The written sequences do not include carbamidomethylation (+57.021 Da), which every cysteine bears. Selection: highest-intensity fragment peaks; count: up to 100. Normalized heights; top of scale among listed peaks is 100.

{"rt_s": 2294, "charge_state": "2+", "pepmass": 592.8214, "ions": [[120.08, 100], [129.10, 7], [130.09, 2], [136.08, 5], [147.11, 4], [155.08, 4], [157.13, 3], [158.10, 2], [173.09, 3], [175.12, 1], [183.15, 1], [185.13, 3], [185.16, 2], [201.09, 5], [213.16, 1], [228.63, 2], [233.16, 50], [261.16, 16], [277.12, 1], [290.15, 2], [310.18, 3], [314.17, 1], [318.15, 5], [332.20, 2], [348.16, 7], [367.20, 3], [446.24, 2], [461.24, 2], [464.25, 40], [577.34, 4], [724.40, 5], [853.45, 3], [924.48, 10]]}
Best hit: FLAEFLPGYK
Est. probability: 99%
Monoisotopic mass: 1183.6277 Da; Bond coverage: 8 of 9; Observed mass: 1183.628 Da; Order taken from the database: F1-L2
Labelled peaks: Imm-F = 120.08 | y(1)-H2O = 129.10 | y(1)-NH3 = 130.09 | Imm-Y = 136.08 | y(1) = 147.11 | int. PG = 155.08 | int. LA-CO = 157.13 | int. AE-CO = 173.09 | int. LA = 185.13 | int. AE = 201.09 | a(2) = 233.16 | b(2) = 261.16 | int. EF = 277.12 | y(2) = 310.18 | int. LAE = 314.17 | int. PGY = 318.15 | b(3) = 332.20 | int. AEF = 348.16 | y(3) = 367.20 | y(4)-H2O = 446.24 | b(4) = 461.24 | y(4) = 464.25 | y(5) = 577.34 | y(6) = 724.40 | y(7) = 853.45 | y(8) = 924.48

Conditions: Digestion of the proteins employed trypsin. Note that the data were acquired on Q Exactive HF with HCD fragmentation.